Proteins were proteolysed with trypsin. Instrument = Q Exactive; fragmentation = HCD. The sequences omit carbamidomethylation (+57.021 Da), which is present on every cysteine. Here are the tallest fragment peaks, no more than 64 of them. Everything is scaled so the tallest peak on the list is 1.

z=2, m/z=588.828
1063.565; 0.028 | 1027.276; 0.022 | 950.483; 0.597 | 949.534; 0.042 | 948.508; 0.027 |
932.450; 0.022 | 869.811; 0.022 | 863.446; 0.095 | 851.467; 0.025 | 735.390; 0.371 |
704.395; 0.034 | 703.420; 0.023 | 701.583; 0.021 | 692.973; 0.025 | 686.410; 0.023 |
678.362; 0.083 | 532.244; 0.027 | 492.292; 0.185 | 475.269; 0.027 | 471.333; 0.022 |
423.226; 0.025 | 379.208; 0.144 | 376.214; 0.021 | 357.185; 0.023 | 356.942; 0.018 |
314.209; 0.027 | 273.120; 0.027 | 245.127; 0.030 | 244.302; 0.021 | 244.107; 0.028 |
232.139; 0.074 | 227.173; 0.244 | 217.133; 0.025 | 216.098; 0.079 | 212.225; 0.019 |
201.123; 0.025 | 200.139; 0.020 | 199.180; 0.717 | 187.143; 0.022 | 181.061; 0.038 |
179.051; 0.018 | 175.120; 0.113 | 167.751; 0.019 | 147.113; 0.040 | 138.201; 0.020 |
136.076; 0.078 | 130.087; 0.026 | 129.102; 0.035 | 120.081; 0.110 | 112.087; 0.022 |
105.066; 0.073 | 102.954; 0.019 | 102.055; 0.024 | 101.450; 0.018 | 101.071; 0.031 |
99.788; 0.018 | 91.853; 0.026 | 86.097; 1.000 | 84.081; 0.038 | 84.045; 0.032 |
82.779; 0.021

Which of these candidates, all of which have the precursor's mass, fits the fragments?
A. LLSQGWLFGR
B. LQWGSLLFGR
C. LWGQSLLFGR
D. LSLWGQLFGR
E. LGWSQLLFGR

A

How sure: very strong
Peak labels: 84.045 imm(Q-NH3) | 86.097 imm(L/I) | 101.071 imm(Q) | 112.087 imm(R-NH3) | 120.081 imm(F) | 175.120 y1 | 199.180 a2 | 201.123 int LS | 216.098 int SQ | 227.173 b2 | 232.139 y2 | 244.107 int GW | 273.120 int SQG | 314.209 b3 | 379.208 y3 | 475.269 y4-NH3 | 492.292 y4 | 678.362 y5 | 735.390 y6 | 863.446 y7 | 950.483 y8 | 1063.565 y9